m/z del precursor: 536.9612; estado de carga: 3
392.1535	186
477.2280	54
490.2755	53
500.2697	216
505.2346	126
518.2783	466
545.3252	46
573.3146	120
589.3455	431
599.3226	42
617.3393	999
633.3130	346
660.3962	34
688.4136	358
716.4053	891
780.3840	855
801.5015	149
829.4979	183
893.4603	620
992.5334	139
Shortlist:
- RPYTVVLFDEIEK	fairly high, 90%
Molecular formula: C75H117N17O22; Calculated mass: 1607.8559 Da; Mass error: +3.6 ppm; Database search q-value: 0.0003; Source protein: Chaperone protein ClpC1, chloroplastic (CLPC1, Q9FI56); Protein positions: 709-721; Species: Arabidopsis thaliana; Measured neutral mass: 1607.862 Da; Residues the ladder does not order: R1-T4, D9-K13
Fragment ions:
  500.27 b4-H2O
  505.23 internal LFDE
  518.28 b4
  589.35 a5
  599.32 b5-H2O
  617.34 b5
  633.31 y5
  688.41 a6
  716.41 b6
  780.38 y6
  801.50 a7
  829.50 b7
  893.46 y7
  992.53 y8

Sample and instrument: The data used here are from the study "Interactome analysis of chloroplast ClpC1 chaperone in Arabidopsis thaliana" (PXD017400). The sample analysed here came from Arabidopsis thaliana. Protein digestion was performed with trypsin. The instrument used was Q Exactive.